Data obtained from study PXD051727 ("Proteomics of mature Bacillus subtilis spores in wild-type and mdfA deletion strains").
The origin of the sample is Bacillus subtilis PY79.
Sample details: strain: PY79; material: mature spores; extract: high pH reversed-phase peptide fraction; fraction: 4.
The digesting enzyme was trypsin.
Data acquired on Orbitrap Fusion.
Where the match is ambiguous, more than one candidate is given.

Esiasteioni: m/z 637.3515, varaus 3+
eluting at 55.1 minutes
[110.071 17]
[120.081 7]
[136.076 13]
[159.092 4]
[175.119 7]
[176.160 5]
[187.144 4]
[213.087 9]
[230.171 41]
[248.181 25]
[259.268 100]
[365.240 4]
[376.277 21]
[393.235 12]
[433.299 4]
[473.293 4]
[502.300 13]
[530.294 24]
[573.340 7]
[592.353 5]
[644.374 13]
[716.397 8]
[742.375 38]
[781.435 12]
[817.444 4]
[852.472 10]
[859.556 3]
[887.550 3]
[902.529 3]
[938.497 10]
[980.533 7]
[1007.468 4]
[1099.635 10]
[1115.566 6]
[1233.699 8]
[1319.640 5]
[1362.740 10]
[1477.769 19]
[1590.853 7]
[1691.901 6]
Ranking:
#1 GWK(+229.16)DTIQAHAGEVLR (prob. 0.99)
Molecular formula: C82[13C]4H137N24[15N]O24; Calculated monoisotopic mass: 1909.0373 Da; Intensity explained: 25%; Bonds covered: 8 of 14; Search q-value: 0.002; Species: Bacillus subtilis; Order not fixed by the main ion series: G1-D4, G11-L14
What each peak is: 230.171 -> cleaved tag | 110.071 -> immonium H | 644.374 -> y6 | 781.435 -> y7 | 852.472 -> y8 | 716.397 -> b4 | 175.119 -> y1 | 573.340 -> y5 | 980.533 -> y9 | 159.092 -> immonium W | 817.444 -> b5